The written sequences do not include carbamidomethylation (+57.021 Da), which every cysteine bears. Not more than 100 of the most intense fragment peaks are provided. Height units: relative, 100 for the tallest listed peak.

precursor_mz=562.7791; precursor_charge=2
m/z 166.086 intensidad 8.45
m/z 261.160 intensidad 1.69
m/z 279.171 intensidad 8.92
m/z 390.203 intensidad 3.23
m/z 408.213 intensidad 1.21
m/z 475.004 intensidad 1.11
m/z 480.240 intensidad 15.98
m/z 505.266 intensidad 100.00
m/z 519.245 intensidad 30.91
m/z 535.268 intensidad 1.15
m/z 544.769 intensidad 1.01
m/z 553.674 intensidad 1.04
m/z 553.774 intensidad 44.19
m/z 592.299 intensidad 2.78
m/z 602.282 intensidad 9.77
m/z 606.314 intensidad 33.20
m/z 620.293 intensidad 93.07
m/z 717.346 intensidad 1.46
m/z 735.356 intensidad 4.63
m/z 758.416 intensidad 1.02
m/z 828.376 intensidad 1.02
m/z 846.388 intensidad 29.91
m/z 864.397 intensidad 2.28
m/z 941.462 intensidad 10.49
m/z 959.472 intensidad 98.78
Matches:
* FIEETPELF [99%]
Formula: C54H77N9O17
Calculated monoisotopic mass: 1123.5437 Da
Protein: Pyruvate carboxylase (pycA, A0A0H3JRU9)
Precursor neutral mass: 1123.544 Da
Peptide ends: one end was not made by the enzyme
Order taken from the database: F1-I2
Explained peaks: 505.266 y(4); 959.472 b(8); 620.293 b(5); 553.774 parent-H2O^2; 606.314 y(5); 519.245 b(4); 846.388 b(7); 941.462 b(8)-H2O; 602.282 b(5)-H2O; 279.171 y(2); 166.086 y(1); 735.356 y(6); 390.203 b(3); 592.299 a(5); 864.397 y(7); 261.160 b(2); 717.346 b(6); 408.213 y(3); 828.376 b(7)-H2O

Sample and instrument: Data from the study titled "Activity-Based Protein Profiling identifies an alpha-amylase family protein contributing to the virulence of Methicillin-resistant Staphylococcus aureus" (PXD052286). Source organism: Staphylococcus aureus. Conditions of this sample: strain: USA300 JE2; material: cells; medium: tryptic soy agar with 100 mM MgCl2; time: 24 h growth; extract: streptavidin enrichment of probe-labelled proteins. Digestion of the proteins employed trypsin. Setup: LTQ Orbitrap, CID.